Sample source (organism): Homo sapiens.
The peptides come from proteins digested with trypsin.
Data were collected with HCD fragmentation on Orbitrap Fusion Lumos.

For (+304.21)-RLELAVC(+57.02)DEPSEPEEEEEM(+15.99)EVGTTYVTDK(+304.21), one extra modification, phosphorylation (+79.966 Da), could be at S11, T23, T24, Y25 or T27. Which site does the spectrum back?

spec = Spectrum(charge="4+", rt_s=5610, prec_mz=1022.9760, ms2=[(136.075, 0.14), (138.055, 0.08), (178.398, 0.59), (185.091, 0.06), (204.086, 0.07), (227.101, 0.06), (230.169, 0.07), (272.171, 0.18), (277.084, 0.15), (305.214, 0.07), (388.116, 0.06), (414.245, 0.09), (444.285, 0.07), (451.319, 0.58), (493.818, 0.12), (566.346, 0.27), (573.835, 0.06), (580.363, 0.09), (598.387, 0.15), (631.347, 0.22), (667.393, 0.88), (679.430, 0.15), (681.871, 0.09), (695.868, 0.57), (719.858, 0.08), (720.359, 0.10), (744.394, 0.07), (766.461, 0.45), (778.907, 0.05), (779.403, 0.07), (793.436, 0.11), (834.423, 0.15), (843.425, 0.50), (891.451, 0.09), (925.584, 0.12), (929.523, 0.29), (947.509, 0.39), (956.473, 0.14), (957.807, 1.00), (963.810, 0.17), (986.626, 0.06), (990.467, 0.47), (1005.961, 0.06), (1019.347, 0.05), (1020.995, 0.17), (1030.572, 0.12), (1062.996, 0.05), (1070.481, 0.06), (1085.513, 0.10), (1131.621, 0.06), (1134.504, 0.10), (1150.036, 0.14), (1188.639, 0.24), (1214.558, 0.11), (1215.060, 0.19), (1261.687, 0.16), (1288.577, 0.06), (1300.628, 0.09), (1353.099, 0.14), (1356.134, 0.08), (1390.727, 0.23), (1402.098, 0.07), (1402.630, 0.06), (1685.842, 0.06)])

The modification is placed on S11, which gives (+304.21)-RLELAVC(+57.02)DEPS(+79.97)EPEEEEEM(+15.99)EVGTTYVTDK(+304.21). The assignment to S11 agrees with y7 at 1131.621, b16²⁺ at 1134.504 and y8 at 1188.639, while the assignment to T23 does not. The observation of y6 at 1030.572, b16²⁺ at 1134.504 and y8 at 1188.639 is consistent with S11 and inconsistent with T24. y5 at 929.523, y6 at 1030.572 and y8 at 1188.639: consistent with S11, not with Y25.

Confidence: confident
Fragment annotation: y1 at 451.319; y2 at 566.346; y3 at 667.393; y4 at 766.461; y5 at 929.523; y6 at 1030.572; y7 at 1131.621; y8 at 1188.639; b5²⁺ at 444.285; b6 at 986.626; b6²⁺ at 493.818; b7²⁺ at 573.835; b8 at 1261.687; b8²⁺ at 631.347; b9 at 1390.727; b9²⁺ at 695.868; b10²⁺ at 744.394; b16²⁺ at 1134.504; b11-H3PO4²⁺ at 778.907; b12-H3PO4 at 1685.842; b12-H3PO4²⁺ at 843.425; b14-H3PO4²⁺ at 956.473; b15-H3PO4²⁺ at 1020.995; b16-H3PO4²⁺ at 1085.513; b17-H3PO4²⁺ at 1150.036; b18-H3PO4²⁺ at 1214.558; EP internal at 227.101; EM(+15.99) internal at 277.084; Imm-Y at 136.075; whole tag at 305.214; b11-H3PO4²⁺ M+1 at 779.403; b18-H3PO4²⁺ M+1 at 1215.060